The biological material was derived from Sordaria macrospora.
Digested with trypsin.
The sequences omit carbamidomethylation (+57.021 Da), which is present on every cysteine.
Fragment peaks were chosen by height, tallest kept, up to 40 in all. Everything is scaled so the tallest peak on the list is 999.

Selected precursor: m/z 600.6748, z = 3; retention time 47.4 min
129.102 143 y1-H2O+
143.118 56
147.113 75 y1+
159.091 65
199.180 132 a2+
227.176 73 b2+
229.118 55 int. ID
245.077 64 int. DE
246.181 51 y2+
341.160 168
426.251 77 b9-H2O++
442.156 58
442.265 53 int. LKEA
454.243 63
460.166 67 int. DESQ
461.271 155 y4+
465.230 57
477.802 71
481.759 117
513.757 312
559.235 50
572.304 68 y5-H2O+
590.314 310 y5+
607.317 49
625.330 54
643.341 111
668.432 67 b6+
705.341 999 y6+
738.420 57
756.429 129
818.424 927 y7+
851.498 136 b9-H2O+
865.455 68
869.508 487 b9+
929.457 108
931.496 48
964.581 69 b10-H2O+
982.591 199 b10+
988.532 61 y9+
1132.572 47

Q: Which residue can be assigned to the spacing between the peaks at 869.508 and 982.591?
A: With a residue mass of 113.084, leucine or isoleucine (L/I) matches the gap of 113.083.

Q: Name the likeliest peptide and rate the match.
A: ILKEALGSGIIDESQVK
ID confidence: 0.99

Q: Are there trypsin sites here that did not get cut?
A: Cleavage did not occur after K3; the total is 1.

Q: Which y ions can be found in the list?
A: y1, y2, y4, y5, y6, y7 and y9.